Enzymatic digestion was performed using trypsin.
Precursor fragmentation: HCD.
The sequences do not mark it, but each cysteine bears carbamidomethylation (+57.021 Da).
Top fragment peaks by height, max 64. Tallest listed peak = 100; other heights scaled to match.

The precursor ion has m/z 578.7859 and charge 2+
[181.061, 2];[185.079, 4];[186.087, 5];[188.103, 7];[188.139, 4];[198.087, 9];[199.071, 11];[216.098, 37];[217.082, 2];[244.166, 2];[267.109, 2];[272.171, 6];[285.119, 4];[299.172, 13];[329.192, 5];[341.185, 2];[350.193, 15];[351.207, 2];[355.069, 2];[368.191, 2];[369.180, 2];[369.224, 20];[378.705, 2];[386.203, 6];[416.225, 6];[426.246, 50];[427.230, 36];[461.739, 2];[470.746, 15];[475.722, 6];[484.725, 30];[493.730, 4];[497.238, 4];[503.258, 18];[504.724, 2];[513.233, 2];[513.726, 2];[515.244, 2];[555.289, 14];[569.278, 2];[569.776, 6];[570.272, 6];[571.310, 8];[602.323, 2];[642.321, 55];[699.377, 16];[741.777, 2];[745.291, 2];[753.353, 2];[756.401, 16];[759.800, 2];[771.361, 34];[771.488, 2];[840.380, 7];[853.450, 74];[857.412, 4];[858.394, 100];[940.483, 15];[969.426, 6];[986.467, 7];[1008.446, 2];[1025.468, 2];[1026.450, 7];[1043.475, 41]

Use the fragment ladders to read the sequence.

Converting the precursor at m/z 578.7859 (2+) to neutral mass gives 1155.557 Da.

y ions, from the C-terminus, starting at water plus a proton (19.018):
y2 272.171: +253.153 = possibly P + R (order not shown)
y3 369.224: +97.053 = P
y4 426.246: +57.022 = G
y5 555.289: +129.043 = a gap consistent with E
y6 642.321: +87.032 = S
y7 771.361: +129.040 = E
y8 858.394: +87.033 = S
y10 1043.475: +185.081 = possibly A + N, or G + Q (order not shown)
Whole peptide (MH+) minus the last y ion: 113.09 = L/I

b ions in order from the N-terminus, measured from a proton (1.007):
b? 299.172: +298.165 = unidentified residues
b? 386.203: +87.031 = S
b? 515.244: +129.041 = E

Result: L(185.081 Da)SES(129.043 Da)GP(253.153 Da), incomplete where a mass is shown. Any L could be I.

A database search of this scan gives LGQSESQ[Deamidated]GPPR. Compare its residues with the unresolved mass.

- GQ: calculated 185.080, observed 185.081
- Q[Deamidated]: calculated 129.043, observed 129.043
- PR: calculated 253.154, observed 253.153
The whole peptide comes to 1155.552 Da, against 1155.557 measured.

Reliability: very high, 99%
Peak labels:
m/z 272.171: y2+ +PR
m/z 369.224: y3+ +P
m/z 426.246: y4+ +G
m/z 555.289: y5+ +Q[Deamidated]
m/z 642.321: y6+ +S
m/z 771.361: y7+ +E
m/z 858.394: y8+ +S
m/z 493.730: y9++ +Q
m/z 1043.475: y10+ +G
m/z 299.172: b3+ +LGQ
m/z 386.203: b4+ +S
m/z 515.244: b5+ +E
m/z 753.353: y7-H2O+
m/z 840.380: y8-H2O+
m/z 969.426: y9-NH3+
m/z 484.725: y9-H2O++
m/z 1025.468: y10-H2O+
m/z 1026.450: y10-NH3+
m/z 513.233: y10-H2O++
m/z 513.726: y10-NH3++
m/z 368.191: b4-H2O+
m/z 369.180: b4-NH3+
m/z 497.238: b5-H2O+
m/z 569.776: parent-H2O++
m/z 570.272: parent-NH3++
m/z 186.087: internal-GQ
m/z 188.103: internal-QS-CO
m/z 198.087: internal-QS-H2O
m/z 199.071: internal-SE-H2O
m/z 216.098: internal-QS
m/z 217.082: internal-SE